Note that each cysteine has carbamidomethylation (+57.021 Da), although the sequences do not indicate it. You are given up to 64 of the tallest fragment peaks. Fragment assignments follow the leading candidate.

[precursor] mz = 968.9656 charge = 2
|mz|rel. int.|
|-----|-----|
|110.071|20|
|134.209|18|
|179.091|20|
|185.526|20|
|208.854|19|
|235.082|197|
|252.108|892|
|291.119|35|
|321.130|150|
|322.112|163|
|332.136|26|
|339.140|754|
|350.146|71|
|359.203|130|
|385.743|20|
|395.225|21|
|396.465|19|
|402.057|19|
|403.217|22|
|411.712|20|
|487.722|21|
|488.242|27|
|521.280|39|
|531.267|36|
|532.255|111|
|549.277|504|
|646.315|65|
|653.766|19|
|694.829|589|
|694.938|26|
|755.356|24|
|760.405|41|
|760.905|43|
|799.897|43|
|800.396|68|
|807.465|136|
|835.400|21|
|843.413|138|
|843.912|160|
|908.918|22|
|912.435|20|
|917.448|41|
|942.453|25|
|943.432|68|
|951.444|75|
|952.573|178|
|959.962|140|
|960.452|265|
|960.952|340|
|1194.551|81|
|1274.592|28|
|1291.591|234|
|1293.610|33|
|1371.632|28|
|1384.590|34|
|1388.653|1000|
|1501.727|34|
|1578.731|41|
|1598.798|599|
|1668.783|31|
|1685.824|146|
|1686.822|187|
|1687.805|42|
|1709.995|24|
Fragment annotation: 1388.653 y12; 252.108 b2; 339.140 b3; 1598.798 y14; 694.829 y12^2; 549.277 b5; 960.952 precursor-NH3^2+i; 960.452 precursor-NH3^2; 1291.591 y11; 235.082 b2-NH3; 1686.822 y15+i; 322.112 b3-NH3; 843.912 y15^2+i; 321.130 b3-H2O; 1685.824 y15; 959.962 precursor-H2O^2; 843.413 y15^2; 359.203 y3; 532.255 b5-NH3; 1194.551 y10; 800.396 y14^2+i; 799.897 y14^2; 1578.731 b14; 521.280 a5; 531.267 b5-H2O; 1501.727 y13; 1668.783 y15-NH3; 1371.632 y12-NH3; 488.242 y4; 395.225 internal SPLP; 110.071 imm(H); 411.712 b8-H2O^2
Top hit: NHSPLPPPQTNHEEPSR 0.99
Modified residues: none | Elemental formula: C82H125N27O28 | Share of listed intensity explained: 85% | Backbone bonds with an ion: 8 of 16 | Measured neutral mass: 1935.917 Da

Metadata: The sample analysed here came from Homo sapiens. Sample conditions: extract: whole proteome; method: triplex SILAC (light/medium/heavy), basic reversed-phase fractionation, Q Exactive; silac mix: light lenalidomide 1 uM, medium lenalidomide 10 uM, heavy DMSO; fraction: 12. The digesting enzyme was trypsin. The peptide ions were fragmented by HCD.